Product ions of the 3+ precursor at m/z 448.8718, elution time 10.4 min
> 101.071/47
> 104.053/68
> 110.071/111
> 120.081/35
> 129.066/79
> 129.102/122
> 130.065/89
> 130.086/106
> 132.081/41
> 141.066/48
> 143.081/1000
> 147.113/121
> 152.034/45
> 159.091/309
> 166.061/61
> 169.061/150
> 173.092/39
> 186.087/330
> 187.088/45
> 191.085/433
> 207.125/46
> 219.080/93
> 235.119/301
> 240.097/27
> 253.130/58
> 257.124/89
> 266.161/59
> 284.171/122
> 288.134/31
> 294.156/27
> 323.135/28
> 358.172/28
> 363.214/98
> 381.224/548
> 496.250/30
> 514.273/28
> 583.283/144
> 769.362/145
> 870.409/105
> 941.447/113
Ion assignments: y1 = 147.113, y2 = 284.171, y3 = 381.224, y4 = 496.250, y5 = 583.283, y6 = 769.362, y7 = 870.409, y8 = 941.447, b2 = 219.080, y1-H2O = 129.102, y1-NH3 = 130.086, y2-H2O = 266.161, y3-H2O = 363.214, a2 = 191.085, int AT = 173.092, int GQ = 186.087, int PH-CO = 207.125, int PH = 235.119, int GQA = 257.124, int TW = 288.134, int GQAT = 358.172, imm Q = 101.071, imm M = 104.053, imm H = 110.071, imm W = 159.091
Proposed peptide: SMGQATWSDPHK, probability 0.99
Modified residues: none
Calculated mass: 1343.5928 Da
Mass error: +0.5 ppm
Bond coverage: 9 of 11
Protein: L-xylulose reductase (DCXR, Q7Z4W1)
Species: Homo sapiens
Precursor neutral mass: 1343.594 Da

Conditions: The biological material was derived from Homo sapiens. Conditions of this sample: method: Q Exactive, LC-MS/MS. The peptide ions were fragmented by HCD.